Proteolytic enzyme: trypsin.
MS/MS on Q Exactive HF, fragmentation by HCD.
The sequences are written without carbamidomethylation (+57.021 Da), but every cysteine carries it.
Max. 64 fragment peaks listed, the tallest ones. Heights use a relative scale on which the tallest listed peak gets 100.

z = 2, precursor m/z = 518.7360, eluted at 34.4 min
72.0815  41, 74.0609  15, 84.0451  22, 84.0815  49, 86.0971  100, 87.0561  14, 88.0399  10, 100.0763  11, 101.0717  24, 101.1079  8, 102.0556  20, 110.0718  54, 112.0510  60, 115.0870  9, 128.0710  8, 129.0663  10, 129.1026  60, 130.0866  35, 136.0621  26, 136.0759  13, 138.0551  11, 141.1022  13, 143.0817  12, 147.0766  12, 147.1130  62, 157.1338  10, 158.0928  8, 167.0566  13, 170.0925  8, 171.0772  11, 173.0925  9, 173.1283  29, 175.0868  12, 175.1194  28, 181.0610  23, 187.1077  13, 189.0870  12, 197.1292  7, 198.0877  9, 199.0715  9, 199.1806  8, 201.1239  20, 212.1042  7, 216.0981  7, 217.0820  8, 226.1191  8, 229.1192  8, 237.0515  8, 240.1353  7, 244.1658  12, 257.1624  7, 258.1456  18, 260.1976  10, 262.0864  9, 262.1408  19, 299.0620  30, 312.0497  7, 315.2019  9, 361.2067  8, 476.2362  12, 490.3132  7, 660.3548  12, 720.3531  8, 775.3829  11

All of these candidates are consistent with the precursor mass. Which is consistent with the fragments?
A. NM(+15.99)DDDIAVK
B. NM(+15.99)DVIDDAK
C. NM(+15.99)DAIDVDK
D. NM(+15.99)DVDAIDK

The answer is NM(+15.99)DAIDVDK, option C. Matched b and y ion counts: 4 for A, 4 for B, 7 for C and 5 for D.

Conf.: near certain
Fragment annotation: {"86.0971": "imm. L/I", "147.1130": "y1", "129.1026": "y1-H2O", "84.0815": "imm. K-NH3", "72.0815": "imm. V", "130.0866": "y1-NH3", "262.1408": "y2", "87.0561": "a1", "476.2362": "y4", "660.3548": "y6", "775.3829": "y7", "88.0399": "imm. D", "262.0864": "b2", "198.0877": "b2-CH4SO", "361.2067": "y3", "101.1079": "imm. K"}